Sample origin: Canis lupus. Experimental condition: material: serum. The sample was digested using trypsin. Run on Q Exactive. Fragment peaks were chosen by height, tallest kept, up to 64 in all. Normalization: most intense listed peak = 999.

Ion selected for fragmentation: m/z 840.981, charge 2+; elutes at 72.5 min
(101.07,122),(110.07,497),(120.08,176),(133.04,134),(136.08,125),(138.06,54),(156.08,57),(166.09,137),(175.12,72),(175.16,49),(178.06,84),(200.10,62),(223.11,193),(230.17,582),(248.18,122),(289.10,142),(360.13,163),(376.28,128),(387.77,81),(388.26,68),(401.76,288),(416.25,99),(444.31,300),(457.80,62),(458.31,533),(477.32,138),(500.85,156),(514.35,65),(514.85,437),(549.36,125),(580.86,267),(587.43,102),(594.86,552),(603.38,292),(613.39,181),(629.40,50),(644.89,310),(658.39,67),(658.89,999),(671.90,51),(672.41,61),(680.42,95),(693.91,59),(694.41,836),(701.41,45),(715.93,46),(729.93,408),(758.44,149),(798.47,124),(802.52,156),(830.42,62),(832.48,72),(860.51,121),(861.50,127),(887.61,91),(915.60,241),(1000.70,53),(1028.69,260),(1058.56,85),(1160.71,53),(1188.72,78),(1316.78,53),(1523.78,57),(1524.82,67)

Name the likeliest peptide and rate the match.
[TMT6plex]-K[TMT6plex]SQLIC[Carbamidomethyl]QAAGF - 99%

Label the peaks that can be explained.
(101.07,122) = imm. Q,(110.07,497) = unknown,(120.08,176) = imm. F,(133.04,134) = imm. C(cam),(136.08,125) = unknown,(138.06,54) = unknown,(156.08,57) = unknown,(166.09,137) = y1,(175.12,72) = unknown,(175.16,49) = unknown,(178.06,84) = unknown,(200.10,62) = int QA,(223.11,193) = y2,(230.17,582) = intact tag,(248.18,122) = unknown,(289.10,142) = int C[Carbamidomethyl]Q,(360.13,163) = int C[Carbamidomethyl]QA,(376.28,128) = unknown,(387.77,81) = unknown,(388.26,68) = unknown,(401.76,288) = unknown,(416.25,99) = unknown,(444.31,300) = unknown,(457.80,62) = unknown,(458.31,533) = unknown,(477.32,138) = unknown,(500.85,156) = unknown,(514.35,65) = unknown,(514.85,437) = b5++,(549.36,125) = unknown,(580.86,267) = unknown,(587.43,102) = b1,(594.86,552) = b6++,(603.38,292) = unknown,(613.39,181) = unknown,(629.40,50) = unknown,(644.89,310) = unknown,(658.39,67) = unknown,(658.89,999) = b7++,(671.90,51) = unknown,(672.41,61) = unknown,(680.42,95) = unknown,(693.91,59) = unknown,(694.41,836) = b8++,(701.41,45) = unknown,(715.93,46) = unknown,(729.93,408) = b9++,(758.44,149) = b10++,(798.47,124) = unknown,(802.52,156) = b3,(830.42,62) = unknown,(832.48,72) = unknown,(860.51,121) = unknown,(861.50,127) = unknown,(887.61,91) = a4,(915.60,241) = b4,(1000.70,53) = unknown,(1028.69,260) = b5,(1058.56,85) = unknown,(1160.71,53) = unknown,(1188.72,78) = b6,(1316.78,53) = b7,(1523.78,57) = unknown,(1524.82,67) = unknown

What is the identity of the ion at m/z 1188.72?
The peak at m/z 1188.72 belongs to b6, i.e. the first 6 residues (KSQLIC), charge 1+.

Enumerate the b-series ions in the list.
b1, b3, b4, b5, b6, b7, b8, b9 and b10.

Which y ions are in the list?
y1 and y2.